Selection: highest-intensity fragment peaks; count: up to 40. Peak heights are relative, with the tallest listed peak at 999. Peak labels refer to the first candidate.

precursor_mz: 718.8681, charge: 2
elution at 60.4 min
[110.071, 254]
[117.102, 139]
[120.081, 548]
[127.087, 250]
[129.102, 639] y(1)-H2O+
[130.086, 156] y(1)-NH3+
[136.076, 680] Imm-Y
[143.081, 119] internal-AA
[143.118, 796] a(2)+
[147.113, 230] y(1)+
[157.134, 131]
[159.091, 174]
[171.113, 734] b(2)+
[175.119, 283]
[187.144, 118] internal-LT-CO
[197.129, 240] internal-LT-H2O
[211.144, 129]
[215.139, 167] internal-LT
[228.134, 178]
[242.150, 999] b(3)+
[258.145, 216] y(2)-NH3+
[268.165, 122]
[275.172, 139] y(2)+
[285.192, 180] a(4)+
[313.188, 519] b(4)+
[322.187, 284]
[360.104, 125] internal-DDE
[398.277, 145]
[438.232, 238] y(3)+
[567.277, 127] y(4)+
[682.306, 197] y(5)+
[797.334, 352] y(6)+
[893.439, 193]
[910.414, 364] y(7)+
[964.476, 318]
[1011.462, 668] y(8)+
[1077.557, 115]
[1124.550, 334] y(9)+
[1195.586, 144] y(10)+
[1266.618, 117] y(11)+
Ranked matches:
1) GIAALTLDDEYQK, 0.99
Modifications: none
Chemical formula: C63H101N15O23
Calculated mass: 1435.7195 Da
Precursor error: +1.5 ppm
Share of listed intensity explained: 72%
Bonds covered: 11 of 12
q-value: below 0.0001
Measured neutral mass: 1435.722 Da
Residues the ladder does not order: G1-I2

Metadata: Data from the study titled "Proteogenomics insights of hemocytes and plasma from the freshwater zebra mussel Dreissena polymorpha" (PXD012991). Sample organism: Dreissena polymorpha. Proteins were digested with trypsin. Note that the instrument was Q Exactive.